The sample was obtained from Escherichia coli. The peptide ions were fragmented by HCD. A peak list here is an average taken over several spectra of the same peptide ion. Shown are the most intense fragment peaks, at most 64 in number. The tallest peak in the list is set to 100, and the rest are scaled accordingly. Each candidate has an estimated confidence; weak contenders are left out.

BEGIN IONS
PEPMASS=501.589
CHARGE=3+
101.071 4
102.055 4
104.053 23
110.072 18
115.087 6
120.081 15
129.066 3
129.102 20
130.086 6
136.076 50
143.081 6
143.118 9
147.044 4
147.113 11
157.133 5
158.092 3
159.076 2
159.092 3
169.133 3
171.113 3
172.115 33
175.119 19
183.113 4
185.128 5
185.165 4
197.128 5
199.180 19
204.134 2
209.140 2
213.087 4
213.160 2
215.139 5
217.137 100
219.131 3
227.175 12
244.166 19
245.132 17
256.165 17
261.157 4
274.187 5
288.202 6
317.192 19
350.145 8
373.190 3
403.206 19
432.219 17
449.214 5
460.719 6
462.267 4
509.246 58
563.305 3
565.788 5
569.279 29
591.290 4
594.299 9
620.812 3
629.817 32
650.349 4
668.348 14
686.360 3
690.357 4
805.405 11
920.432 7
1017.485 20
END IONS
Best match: MIAGLPDHVHN[Deamidated]AAR
Estimated confidence: 99%
Theoretical neutral mass: 1501.7460 Da | Share of listed intensity explained: 63% | Protein match: Trimethylamine-N-oxide reductase 1 (torA, P33225) | Protein's organism: Escherichia coli | Stretches of unproven order: none
Ions assigned: 101.071: internal-AG-CO | 104.053: imm. M | 110.072: imm. H | 115.087: internal-AA-CO | 129.066: internal-AG | 143.081: internal-AA | 143.118: internal-GL-CO | 157.133: internal-IA-CO | 158.092: y1-NH3 | 171.113: internal-GL | 175.119: y1 | 185.128: internal-IA | 213.087: internal-PD | 217.137: a2 | 245.132: b2 | 317.192: y3 | 350.145: internal-PDH | 373.190: b4 | 403.206: y7^2 | 432.219: y4 | 449.214: internal-PDHV | 460.719: y8^2 | 509.246: y9^2 | 565.788: y10^2 | 569.279: y5 | 594.299: y11^2 | 629.817: y12^2 | 668.348: y6 | 686.360: y13^2 | 805.405: y7 | 920.432: y8 | 1017.485: y9